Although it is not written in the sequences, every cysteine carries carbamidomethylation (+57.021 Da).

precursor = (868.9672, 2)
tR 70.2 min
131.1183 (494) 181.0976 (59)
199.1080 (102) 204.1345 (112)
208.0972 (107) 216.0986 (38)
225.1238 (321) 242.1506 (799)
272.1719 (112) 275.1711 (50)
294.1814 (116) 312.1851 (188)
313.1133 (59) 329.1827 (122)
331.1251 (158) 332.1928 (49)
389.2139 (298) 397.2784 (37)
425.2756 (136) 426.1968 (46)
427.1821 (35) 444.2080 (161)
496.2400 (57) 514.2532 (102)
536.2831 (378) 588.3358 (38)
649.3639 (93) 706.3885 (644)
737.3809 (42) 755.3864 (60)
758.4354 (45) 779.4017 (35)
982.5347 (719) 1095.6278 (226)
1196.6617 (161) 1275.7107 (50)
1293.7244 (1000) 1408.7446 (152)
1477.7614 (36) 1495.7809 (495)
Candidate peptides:
* LQSDPTIIYGLFGGAGK	very strong, 99%
Modified residues: none
Formula: C80H125N19O24
Calculated monoisotopic mass: 1735.9145 Da
Error: +3.1 ppm
Bond coverage: 13 of 16
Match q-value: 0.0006
Protein: Endolytic murein transglycosylase (mltG, Q57EQ5)
Location: 294-310
Protein's organism: Brucella abortus
Annotation:
181.0976 internal PT-H2O
199.1080 internal PT
204.1345 y2
216.0986 internal QS
225.1238 b2-NH3
242.1506 b2
275.1711 y3
313.1133 internal QSD-H2O
329.1827 b3
331.1251 internal QSD
332.1928 y4
389.2139 y5
425.2756 internal PTII
426.1968 b4-H2O
427.1821 b4-NH3
444.2080 b4
536.2831 y6
588.3358 internal PTIIY
649.3639 y7
706.3885 y8
737.3809 b7-H2O
755.3864 b7
982.5347 y10
1095.6278 y11
1196.6617 y12
1275.7107 y13-H2O
1293.7244 y13
1408.7446 y14
1477.7614 y15-H2O
1495.7809 y15

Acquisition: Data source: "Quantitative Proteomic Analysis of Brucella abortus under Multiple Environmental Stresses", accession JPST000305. The sample material stems from Brucella abortus. Recorded for this sample: strain: 104-M; material: cells. Proteins were subjected to digestion with trypsin. These spectra were measured on Q Exactive.